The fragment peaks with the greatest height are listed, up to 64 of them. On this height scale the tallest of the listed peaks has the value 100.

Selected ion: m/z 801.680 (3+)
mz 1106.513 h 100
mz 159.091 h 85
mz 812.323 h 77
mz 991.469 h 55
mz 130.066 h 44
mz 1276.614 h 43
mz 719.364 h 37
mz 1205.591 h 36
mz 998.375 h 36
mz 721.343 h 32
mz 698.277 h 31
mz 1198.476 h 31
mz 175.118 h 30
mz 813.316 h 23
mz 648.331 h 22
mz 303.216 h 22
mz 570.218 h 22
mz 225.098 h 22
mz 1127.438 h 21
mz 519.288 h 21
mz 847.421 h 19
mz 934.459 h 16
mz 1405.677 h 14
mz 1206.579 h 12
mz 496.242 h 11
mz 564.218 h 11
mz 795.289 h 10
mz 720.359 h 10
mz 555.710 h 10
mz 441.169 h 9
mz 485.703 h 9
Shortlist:
1) HSESEQNWEAVDGSQAESEKR [probable]
PTMs: none
Calculated monoisotopic mass: 2402.0371 Da
Intensity explained: 82%
Bond coverage: 17 of 20
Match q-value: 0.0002
From protein: Cation-independent mannose-6-phosphate receptor (Igf2r, G3V824)
Taxon: Rattus norvegicus
Neutral mass: 2402.018 Da
Residues whose order the peaks leave open: H1-S2, E3-S4, S18-E19
Peak assignments:
- immonium W, 159.091
- y1, 175.118
- b2, 225.098
- y2, 303.216
- b4, 441.169
- y9++, 496.242
- y4, 519.288
- b9-NH3++, 555.710
- b9++, 564.218
- b5, 570.218
- y5, 648.331
- b6, 698.277
- y6, 719.364
- b7-NH3, 795.289
- b7, 812.323
- y7, 847.421
- y8, 934.459
- y9, 991.469
- y10, 1106.513
- b9, 1127.438
- b10, 1198.476
- y11, 1205.591
- y12, 1276.614
- y13, 1405.677

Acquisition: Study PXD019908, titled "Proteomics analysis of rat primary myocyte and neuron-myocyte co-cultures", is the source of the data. The sample is from Rattus norvegicus. Protease used: trypsin. Instrument: Q Exactive.